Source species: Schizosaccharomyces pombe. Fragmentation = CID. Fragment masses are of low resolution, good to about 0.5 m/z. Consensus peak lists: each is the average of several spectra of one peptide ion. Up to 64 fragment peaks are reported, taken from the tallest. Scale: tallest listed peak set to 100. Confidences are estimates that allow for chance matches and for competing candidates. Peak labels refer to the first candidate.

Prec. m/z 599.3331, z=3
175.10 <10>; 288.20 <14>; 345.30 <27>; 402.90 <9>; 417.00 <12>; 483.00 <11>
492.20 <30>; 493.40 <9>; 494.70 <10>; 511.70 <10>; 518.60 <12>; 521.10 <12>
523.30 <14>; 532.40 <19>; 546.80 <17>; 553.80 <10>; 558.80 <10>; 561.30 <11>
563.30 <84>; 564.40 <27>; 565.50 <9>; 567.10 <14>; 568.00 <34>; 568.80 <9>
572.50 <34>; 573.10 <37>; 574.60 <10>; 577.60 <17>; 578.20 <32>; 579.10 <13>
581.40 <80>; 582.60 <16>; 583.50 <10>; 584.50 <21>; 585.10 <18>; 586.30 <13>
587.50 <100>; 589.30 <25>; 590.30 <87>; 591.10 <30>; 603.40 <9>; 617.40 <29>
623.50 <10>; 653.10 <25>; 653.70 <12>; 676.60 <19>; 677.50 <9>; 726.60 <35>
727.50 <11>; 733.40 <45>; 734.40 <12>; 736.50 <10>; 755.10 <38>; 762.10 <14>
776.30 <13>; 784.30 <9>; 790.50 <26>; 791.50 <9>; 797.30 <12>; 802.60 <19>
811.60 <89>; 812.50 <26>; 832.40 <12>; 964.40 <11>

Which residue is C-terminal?
R, arginine.

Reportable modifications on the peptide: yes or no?
Yes (oxidation on M15).

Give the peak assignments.
y1 +R 175.10, y2 +L 288.20, y3 +G 345.30, y4 +M(+15.99) 492.20, y5 +A 563.30, y8 +GGI 790.50, y10 +SS 964.40, y10++ 483.00, b5 521.10, b8 +VLV 832.40, b8++ 417.00, b13++ 617.40, b14++ +A 653.10, b15++ +M(+15.99) 726.60, b16++ +G 755.10, b17++ +L 811.60, b6-NH3 603.40, b17-H2O++ 802.60, b11-H2O++ or y11-H2O++ 523.30, y11++ or b11++ 532.40, y7 or b7 733.40, y4 13C 493.40, y5 13C 564.40, y8 13C 791.50

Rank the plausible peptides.
LGHNVVLVSSGGIAM(+15.99)GLR
Reliability: secure

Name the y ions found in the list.
y1, y2, y3, y4, y5, y8 and y10.

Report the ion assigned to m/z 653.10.
m/z 653.10 represents b14++, namely the first 14 residues (LGHNVVLVSSGGIA), charge 2+.

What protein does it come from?
Probable glutamate 5-kinase (SPAC17H9.13c, O13810), residues 49 to 66.

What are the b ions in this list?
b5, b8, b13, b14, b15, b16 and b17.